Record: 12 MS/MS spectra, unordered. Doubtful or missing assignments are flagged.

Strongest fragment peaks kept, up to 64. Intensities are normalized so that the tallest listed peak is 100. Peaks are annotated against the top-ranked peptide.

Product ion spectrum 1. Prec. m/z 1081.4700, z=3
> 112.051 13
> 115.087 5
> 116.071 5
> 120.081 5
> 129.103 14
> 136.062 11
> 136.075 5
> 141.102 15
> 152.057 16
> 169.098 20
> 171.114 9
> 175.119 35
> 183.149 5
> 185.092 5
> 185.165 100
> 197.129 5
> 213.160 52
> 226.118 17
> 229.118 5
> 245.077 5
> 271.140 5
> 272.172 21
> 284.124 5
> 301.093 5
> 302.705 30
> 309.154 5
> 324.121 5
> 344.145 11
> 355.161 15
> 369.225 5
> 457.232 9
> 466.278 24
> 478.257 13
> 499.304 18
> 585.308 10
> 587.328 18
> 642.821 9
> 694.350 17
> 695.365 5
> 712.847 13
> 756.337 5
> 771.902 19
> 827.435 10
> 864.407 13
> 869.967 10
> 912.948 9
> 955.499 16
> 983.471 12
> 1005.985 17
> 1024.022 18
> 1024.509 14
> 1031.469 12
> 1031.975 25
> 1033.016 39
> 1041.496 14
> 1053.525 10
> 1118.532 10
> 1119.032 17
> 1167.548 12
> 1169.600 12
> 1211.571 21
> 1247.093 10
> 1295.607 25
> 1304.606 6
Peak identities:
- 175.12: y1 +R
- 499.30: y4 +PQV
- 955.50: y8
- 478.26: y8++
- 1169.60: y10 +VD
- 585.31: y10++
- 642.82: y11++ +D
- 213.16: b2 +IV
- 457.23: b4 +ED
- 1053.53: y9-NH3
- 712.85: y13-H3PO4++
- 912.95: y17-H3PO4++
- 1005.99: y19-H3PO4++
- 1041.50: y20-H3PO4++
- 864.41: b9-H2O
- 185.17: a2
- 226.12: int. PAG
- 284.12: int. DPA
- 344.15: int. VED
- 355.16: int. PAGE
Putative peptide: IVEDPAGEAT[+79.9663]AGETAVEGT[+79.9663]DVDENGRPQVR [favoured]; or IVEDPAGEAT[+79.9663]AGET[+79.9663]AVEGTDVDENGRPQVR [outside chance]
The peaks do not settle the modification site.

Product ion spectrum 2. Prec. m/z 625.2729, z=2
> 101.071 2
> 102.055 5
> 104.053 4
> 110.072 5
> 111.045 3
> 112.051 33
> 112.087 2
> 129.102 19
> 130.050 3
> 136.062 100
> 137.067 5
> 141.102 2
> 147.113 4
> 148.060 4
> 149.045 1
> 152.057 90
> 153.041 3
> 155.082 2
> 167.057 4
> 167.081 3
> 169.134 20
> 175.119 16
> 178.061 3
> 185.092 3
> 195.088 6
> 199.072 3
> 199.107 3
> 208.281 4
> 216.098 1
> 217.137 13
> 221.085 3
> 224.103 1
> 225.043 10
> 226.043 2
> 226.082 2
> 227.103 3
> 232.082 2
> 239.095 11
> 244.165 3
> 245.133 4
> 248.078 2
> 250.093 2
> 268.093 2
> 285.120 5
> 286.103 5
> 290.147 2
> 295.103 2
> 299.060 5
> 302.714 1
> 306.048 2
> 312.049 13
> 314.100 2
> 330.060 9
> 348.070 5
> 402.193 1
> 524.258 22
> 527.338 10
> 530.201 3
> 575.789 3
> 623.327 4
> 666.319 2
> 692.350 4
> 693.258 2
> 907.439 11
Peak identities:
- 175.12: y1 +R
- 290.15: y2 +D
- 524.26: y4 +PH
- 623.33: y5 +V
- 245.13: b2 +LM
- 692.35: y6-H3PO4
- 907.44: y8-H3PO4
- 217.14: a2
- 101.07: immonium Q
- 104.05: immonium M
- 110.07: immonium H
- 112.09: immonium R-NH3
Putative peptide: LMSQS[+79.9663]VPHDR [probable]; or LMS[+79.9663]QSVPHDR [outside chance]
The peaks do not settle the modification site.
Residues whose order the peaks leave open: L1-M2, S3-S5, P7-H8

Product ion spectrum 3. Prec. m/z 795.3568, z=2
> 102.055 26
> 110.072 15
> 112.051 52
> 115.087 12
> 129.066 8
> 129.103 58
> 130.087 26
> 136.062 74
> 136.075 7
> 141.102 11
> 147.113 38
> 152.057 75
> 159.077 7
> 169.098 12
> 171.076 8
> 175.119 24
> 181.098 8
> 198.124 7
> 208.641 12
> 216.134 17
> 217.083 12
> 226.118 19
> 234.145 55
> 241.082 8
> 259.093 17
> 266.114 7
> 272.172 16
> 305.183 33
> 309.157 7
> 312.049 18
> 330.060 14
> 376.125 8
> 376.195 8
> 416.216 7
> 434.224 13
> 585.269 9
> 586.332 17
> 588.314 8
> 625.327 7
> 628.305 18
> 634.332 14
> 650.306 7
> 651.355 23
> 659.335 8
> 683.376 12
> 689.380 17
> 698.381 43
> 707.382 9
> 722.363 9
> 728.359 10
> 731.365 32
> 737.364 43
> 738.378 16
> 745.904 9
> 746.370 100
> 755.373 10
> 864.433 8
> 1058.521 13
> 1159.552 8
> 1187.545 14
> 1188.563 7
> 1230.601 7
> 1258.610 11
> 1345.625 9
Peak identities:
- 147.11: y1 +K
- 234.15: y2 +S
- 305.18: y3 +A
- 434.22: y4 +E
- 650.31: y6 +SE
- 864.43: y8 +LT
- 129.10: y1-H2O
- 130.09: y1-NH3
- 216.13: y2-H2O
- 416.22: y4-H2O
- 659.34: y12-H3PO4++
- 628.31: b6-H3PO4
- 1058.52: b10-H3PO4
- 1187.55: b11-H3PO4
- 1345.63: b13-H3PO4
- 746.37: precursor-H3PO4++
- 102.06: immonium E
Putative peptide: SSS[+79.9663]RIDLTSEEASK [favoured]; or S[+79.9663]SSRIDLTSEEASK [outside chance]; or SS[+79.9663]SRIDLTSEEASK [outside chance]
The peaks do not settle the modification site.

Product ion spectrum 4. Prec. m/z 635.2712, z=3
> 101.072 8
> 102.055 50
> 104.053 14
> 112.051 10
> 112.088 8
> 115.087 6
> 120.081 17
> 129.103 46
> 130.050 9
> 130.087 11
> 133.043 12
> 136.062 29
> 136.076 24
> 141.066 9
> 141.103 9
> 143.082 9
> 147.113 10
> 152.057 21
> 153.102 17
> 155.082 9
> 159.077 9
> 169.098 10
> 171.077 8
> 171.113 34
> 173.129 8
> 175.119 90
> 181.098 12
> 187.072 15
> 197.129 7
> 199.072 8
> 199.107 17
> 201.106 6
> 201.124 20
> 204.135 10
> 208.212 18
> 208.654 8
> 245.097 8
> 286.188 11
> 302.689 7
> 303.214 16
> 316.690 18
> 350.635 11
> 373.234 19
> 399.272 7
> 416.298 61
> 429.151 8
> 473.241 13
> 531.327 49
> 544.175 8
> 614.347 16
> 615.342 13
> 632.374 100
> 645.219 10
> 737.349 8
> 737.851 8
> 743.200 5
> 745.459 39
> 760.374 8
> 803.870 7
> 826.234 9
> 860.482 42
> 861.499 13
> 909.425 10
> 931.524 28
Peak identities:
- 175.12: y1 +R
- 303.21: y2 +K
- 416.30: y3 +I
- 208.65: y3++
- 531.33: y4 +D
- 632.37: y5 +T
- 316.69: y5++
- 745.46: y6 +L
- 373.23: y6++
- 860.48: y7 +D
- 931.52: y8 +A
- 199.11: b2 +TP
- 743.20: b6
- 286.19: y2-NH3
- 399.27: y3-NH3
- 615.34: y5-NH3
- 181.10: b2-H2O
- 645.22: b6-H3PO4
- 826.23: b7-H2O
- 171.11: a2
- 159.08: int. AD-CO
- 187.07: int. AD
- 245.10: int. PM[+15.9949]
- 102.06: immonium E
- 104.05: immonium M
- 112.09: immonium R-NH3
Putative peptide: TPM[+15.9949]DS[+79.9663]DTEADLTDIKR [uncertain]; or T[+79.9663]PM[+15.9949]DSDTEADLTDIKR [uncertain]
The peaks do not settle the modification site.

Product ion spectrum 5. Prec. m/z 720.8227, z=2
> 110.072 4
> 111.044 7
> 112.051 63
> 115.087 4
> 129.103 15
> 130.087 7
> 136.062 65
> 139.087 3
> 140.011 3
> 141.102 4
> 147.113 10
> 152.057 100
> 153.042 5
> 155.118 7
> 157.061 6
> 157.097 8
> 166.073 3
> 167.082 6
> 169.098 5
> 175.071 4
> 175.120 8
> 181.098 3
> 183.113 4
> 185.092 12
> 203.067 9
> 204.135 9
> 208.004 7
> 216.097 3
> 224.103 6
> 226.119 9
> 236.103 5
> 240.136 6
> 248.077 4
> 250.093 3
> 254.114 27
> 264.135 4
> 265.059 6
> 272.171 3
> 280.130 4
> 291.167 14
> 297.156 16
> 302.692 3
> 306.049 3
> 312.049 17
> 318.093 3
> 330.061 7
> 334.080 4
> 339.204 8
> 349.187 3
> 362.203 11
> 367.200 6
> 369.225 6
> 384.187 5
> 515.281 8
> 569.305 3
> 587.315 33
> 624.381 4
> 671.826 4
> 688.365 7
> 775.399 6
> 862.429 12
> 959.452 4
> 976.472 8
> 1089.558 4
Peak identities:
- 147.11: y1 +K
- 204.14: y2 +G
- 291.17: y3 +S
- 362.20: y4 +A
- 587.32: y6 +PQ
- 688.37: y7 +T
- 775.40: y8 +S
- 862.43: y9 +S
- 976.47: y10 +N
- 1089.56: y11 +L
- 265.06: b2 +S[+79.9663]P
- 129.10: y1-H2O
- 130.09: y1-NH3
- 569.31: y6-H2O
- 959.45: y10-NH3
- 167.08: b2-H3PO4
- 254.11: b3-H3PO4
- 334.08: b3-H2O
- 367.20: b4-H3PO4
- 140.01: a1
- 216.10: int. ASG
- 297.16: int. PQA
- 384.19: int. PQAS
Putative peptide: S[+79.9663]PSLNSSTPQASGK [probable]; or SPS[+79.9663]LNSSTPQASGK [outside chance]
The peaks do not settle the modification site.
Residues whose order the peaks leave open: S1-P2, P9-Q10

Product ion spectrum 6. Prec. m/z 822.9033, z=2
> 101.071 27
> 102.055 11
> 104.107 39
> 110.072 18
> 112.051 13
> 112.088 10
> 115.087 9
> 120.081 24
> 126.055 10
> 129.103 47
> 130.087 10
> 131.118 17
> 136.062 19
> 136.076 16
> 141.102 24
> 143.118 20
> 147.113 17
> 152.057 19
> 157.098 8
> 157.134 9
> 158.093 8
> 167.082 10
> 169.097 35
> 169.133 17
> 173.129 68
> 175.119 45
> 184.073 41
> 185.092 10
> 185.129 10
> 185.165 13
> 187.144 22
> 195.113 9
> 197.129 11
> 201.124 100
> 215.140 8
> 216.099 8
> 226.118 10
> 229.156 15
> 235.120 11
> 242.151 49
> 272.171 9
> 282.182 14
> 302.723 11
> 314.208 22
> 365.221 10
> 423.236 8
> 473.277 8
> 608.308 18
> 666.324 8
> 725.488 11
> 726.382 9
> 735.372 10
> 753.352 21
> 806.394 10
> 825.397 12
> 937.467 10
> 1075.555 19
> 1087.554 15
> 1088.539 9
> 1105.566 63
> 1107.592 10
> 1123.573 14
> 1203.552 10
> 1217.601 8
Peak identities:
- 175.12: y1 +R
- 423.24: y3 +FT
- 1203.55: y11
- 201.12: b2 +SL
- 314.21: b3 +I
- 158.09: y1-NH3
- 666.32: y6-H3PO4
- 753.35: y7-H3PO4
- 937.47: y9-H3PO4
- 1105.57: y11-H3PO4
- 173.13: a2
- 282.18: int. PAL
- 101.07: immonium Q
- 112.09: immonium R-NH3
- 120.08: immonium F
Putative peptide: SLIQPALASS[+79.9663]SSFTR [outside chance]; or SLIQPALASSSS[+79.9663]FTR [outside chance]; or SLIQPALAS[+79.9663]SSSFTR [outside chance]; or SLIQPALASSS[+79.9663]SFTR [outside chance]
The peaks do not settle the modification site.

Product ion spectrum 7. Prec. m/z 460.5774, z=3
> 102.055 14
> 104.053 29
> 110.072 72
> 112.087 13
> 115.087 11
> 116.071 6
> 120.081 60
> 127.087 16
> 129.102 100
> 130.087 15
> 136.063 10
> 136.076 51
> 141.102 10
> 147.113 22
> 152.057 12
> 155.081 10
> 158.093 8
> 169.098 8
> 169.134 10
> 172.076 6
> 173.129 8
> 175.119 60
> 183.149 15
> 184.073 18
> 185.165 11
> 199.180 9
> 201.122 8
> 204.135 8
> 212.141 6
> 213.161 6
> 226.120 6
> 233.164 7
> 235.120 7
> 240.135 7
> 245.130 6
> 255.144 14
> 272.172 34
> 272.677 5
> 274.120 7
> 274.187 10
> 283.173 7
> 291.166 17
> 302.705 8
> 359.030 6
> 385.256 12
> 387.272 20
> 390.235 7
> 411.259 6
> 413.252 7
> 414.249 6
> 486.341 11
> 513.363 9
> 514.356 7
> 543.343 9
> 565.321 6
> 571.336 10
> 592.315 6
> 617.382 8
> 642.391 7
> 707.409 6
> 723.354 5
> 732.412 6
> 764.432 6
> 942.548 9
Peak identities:
- 147.11: y1 +K
- 204.14: y2 +G
- 291.17: y3 +S
- 390.24: y4 +V
- 592.32: y6 +MA
- 723.35: y7 +M
- 413.25: b4
- 129.10: y1-H2O
- 130.09: y1-NH3
- 385.26: a4
- 104.05: immonium M
- 120.08: immonium F
Putative peptide: KVNAPFMMAVSGK [secure]
Residues whose order the peaks leave open: K1-A4, P5-F6, M8-A9

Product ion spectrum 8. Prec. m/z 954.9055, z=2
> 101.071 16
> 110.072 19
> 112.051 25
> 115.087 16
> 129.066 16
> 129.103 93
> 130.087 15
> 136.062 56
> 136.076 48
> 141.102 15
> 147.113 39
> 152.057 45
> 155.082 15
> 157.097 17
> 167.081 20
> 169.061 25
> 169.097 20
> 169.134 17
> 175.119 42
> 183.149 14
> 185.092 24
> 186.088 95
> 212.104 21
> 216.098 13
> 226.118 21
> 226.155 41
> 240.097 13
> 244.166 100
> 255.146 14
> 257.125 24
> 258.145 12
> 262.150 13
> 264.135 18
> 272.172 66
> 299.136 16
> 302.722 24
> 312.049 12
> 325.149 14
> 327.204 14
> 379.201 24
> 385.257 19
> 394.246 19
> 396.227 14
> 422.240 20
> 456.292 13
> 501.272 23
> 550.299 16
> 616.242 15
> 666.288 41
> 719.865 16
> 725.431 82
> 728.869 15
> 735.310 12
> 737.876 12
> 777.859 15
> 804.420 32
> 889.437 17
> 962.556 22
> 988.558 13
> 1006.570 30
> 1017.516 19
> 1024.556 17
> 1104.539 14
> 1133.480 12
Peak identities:
- 147.11: y1 +K
- 244.17: y2 +P
- 666.29: y6
- 186.09: b2 +GQ
- 257.13: b3 +A
- 129.10: y1-H2O
- 130.09: y1-NH3
- 226.16: y2-H2O
- 327.20: y3-H3PO4
- 735.31: y7-H3PO4
- 1133.48: y10-H3PO4
- 777.86: y15-H3PO4++
- 169.06: b2-NH3
- 240.10: b3-NH3
- 212.10: int. PGG
- 226.12: int. APG
- 422.24: int. PGGPI
- 101.07: immonium Q
- 110.07: immonium H
Putative peptide: GQAPGGPIFHNS[+79.9663]PGST[+79.9663]PK [favoured]; or GQAPGGPIFHNS[+79.9663]PGS[+79.9663]TPK [outside chance]
The peaks do not settle the modification site.

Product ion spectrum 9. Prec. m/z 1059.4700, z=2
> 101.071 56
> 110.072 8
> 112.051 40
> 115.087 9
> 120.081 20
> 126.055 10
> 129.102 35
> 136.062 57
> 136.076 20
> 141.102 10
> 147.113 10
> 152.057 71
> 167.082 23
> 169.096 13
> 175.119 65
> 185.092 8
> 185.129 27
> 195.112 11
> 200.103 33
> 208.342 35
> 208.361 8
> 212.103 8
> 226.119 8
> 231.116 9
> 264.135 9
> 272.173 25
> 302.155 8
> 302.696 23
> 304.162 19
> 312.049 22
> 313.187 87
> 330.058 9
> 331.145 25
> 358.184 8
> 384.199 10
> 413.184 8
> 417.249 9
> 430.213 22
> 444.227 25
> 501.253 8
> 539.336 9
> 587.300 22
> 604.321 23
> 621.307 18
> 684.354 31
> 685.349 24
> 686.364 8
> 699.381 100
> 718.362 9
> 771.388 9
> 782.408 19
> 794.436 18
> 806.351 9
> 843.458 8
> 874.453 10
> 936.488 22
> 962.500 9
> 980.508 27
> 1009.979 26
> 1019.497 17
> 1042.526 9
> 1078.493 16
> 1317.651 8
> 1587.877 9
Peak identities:
- 175.12: y1 +R
- 304.16: y2 +E
- 417.25: y3 +L
- 699.38: y6 +PNA
- 1078.49: y9 +PTT[+79.9663]
- 185.13: b2 +IA
- 313.19: b3 +Q
- 444.23: b4 +M
- 782.41: y7-H3PO4
- 980.51: y9-H3PO4
- 302.16: int. MVA
- 331.15: int. AQM
- 430.21: int. AQMV
- 101.07: immonium Q
Putative peptide: IAQMVAAS[+79.9663]STPTT[+79.9663]PNALER [uncertain]; or IAQMVAASST[+79.9663]PTT[+79.9663]PNALER [outside chance]; or IAQMVAASS[+79.9663]TPTT[+79.9663]PNALER [outside chance]
The peaks do not settle the modification site.

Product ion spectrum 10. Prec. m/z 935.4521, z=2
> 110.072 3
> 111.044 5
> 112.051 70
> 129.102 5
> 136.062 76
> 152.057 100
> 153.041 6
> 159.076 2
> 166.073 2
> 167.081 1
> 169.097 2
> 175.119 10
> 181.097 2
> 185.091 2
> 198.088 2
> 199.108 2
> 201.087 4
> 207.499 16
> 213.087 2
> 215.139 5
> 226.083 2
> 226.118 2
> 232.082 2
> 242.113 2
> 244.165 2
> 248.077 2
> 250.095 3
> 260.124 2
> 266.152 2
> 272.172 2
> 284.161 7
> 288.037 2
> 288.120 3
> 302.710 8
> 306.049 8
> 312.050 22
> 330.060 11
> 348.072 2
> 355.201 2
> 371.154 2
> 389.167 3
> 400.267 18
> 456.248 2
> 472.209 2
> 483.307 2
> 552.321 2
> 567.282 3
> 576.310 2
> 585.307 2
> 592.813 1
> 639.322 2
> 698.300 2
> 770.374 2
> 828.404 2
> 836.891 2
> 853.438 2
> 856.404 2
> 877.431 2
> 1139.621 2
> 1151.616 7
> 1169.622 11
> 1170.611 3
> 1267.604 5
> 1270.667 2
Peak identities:
- 175.12: y1 +R
- 400.27: y3 +PK
- 1267.60: y12
- 215.14: b2 +LT
- 828.40: b9
- 483.31: y4-H3PO4
- 1169.62: y12-H3PO4
- 1270.67: y13-H3PO4
- 284.16: b3-H2O
- 355.20: b4-H2O
Putative peptide: LTSAETPAGSTSVST[+79.9663]PKR [favoured]; or LTSAETPAGSTS[+79.9663]VSTPKR [outside chance]; or LTSAETPAGSTSVS[+79.9663]TPKR [outside chance]
The peaks do not settle the modification site.

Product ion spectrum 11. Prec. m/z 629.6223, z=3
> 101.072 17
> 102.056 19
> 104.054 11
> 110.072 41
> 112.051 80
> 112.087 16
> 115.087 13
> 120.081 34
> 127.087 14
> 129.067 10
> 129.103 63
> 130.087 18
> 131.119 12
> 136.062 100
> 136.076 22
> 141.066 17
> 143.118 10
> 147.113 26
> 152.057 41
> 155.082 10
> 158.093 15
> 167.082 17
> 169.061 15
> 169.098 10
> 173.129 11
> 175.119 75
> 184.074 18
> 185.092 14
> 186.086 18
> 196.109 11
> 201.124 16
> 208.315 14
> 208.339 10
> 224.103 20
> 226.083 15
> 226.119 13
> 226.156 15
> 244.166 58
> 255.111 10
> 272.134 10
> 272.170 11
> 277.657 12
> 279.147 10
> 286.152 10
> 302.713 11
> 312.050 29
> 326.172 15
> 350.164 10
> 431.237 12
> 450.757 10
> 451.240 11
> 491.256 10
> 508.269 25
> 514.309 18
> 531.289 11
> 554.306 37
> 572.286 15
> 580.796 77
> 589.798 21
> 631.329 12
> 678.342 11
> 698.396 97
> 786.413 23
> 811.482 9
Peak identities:
- 175.12: y1 +R
- 431.24: y4 +GAQ
- 698.40: y7 +PGI
- 811.48: y8 +L
- 186.09: b2 +AN
- 286.15: y2-NH3
- 169.06: b2-NH3
- 226.08: b3-NH3
- 158.09: a2
- 101.07: immonium Q
- 110.07: immonium H
- 112.09: immonium R-NH3
Putative peptide: ANGGSSS[+79.9663]PSNHLPGIGAQR [outside chance]; or ANGGSS[+79.9663]SPSNHLPGIGAQR [outside chance]; or ANGGS[+79.9663]SSPSNHLPGIGAQR [outside chance]; or ANGGSSSPS[+79.9663]NHLPGIGAQR [outside chance]
The peaks do not settle the modification site.

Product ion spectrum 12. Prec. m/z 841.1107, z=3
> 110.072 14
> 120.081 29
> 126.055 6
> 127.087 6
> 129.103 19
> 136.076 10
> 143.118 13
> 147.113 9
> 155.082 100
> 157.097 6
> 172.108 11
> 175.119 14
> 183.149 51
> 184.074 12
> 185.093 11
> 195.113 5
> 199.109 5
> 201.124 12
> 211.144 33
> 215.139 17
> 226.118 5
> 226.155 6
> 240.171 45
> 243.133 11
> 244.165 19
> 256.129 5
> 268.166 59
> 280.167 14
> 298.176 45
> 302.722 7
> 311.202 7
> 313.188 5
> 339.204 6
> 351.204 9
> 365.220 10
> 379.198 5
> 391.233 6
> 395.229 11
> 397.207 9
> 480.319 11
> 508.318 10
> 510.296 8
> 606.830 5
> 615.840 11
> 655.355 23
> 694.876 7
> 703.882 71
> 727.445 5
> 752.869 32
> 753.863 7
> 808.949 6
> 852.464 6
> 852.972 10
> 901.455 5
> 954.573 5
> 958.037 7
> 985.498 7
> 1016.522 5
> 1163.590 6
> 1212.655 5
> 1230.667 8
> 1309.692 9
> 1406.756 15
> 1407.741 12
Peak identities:
- 147.11: y1 +K
- 244.17: y2 +P
- 752.87: y14++
- 901.46: y17++ +SPL
- 243.13: b2 +LE
- 397.21: b4 +PG
- 510.30: b5 +I
- 129.10: y1-H2O
- 226.16: y2-H2O
- 313.19: y3-H3PO4
- 157.10: y3-H3PO4++
- 1016.52: y10-H3PO4
- 1212.66: y12-H3PO4
- 606.83: y12-H3PO4++
- 1309.69: y13-H3PO4
- 655.36: y13-H3PO4++
- 1406.76: y14-H3PO4
- 703.88: y14-H3PO4++
- 808.95: y16-H3PO4++
- 852.46: y17-H3PO4++
- 379.20: b4-H2O
- 215.14: a2
- 268.17: int. PGI
- 280.17: int. PIS-H2O
- 298.18: int. PIS
- 365.22: int. PGIP
- 391.23: int. PPPV
- 395.23: int. PISP
- 110.07: immonium H
- 852.97: y17-H3PO4++ iso1
Putative peptide: LEPGIPISPLPPPVHSHASALS[+79.9663]PK [uncertain]; or LEPGIPISPLPPPVHS[+79.9663]HASALSPK [outside chance]; or LEPGIPISPLPPPVHSHAS[+79.9663]ALSPK [outside chance]
The peaks do not settle the modification site.

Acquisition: The biological source of the sample is Neurospora crassa. The digestion used trypsin. Measured on Q Exactive.